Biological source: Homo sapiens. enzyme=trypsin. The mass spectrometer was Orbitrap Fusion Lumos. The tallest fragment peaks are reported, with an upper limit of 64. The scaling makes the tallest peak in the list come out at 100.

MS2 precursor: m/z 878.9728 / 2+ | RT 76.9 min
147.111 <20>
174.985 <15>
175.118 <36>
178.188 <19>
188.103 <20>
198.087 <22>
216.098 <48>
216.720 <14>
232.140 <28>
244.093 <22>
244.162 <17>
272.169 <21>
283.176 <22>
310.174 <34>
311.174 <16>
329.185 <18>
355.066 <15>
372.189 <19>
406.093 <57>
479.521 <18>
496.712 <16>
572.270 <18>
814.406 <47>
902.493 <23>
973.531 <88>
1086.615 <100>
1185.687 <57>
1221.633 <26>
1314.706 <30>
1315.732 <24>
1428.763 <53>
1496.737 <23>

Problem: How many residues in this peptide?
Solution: A total of 16 residues.

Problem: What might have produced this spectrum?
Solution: NTINEVIAENLEAAKK
Confidence: very strong, 99%

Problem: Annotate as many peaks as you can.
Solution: 1086.615: y10, 973.531: y9, 1185.687: y11, 1428.763: y13, 216.098: b2, 1314.706: y12, 902.493: y8, 244.093: int(NE), 198.087: b2-H2O, 147.111: y1, 188.103: a2, 572.270: b5, 329.185: b3, 311.174: b3-H2O

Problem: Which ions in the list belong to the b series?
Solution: b2, b3 and b5.

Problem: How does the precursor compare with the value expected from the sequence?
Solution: Using the theoretical m/z of 878.9756, one obtains an error of -3.2 ppm.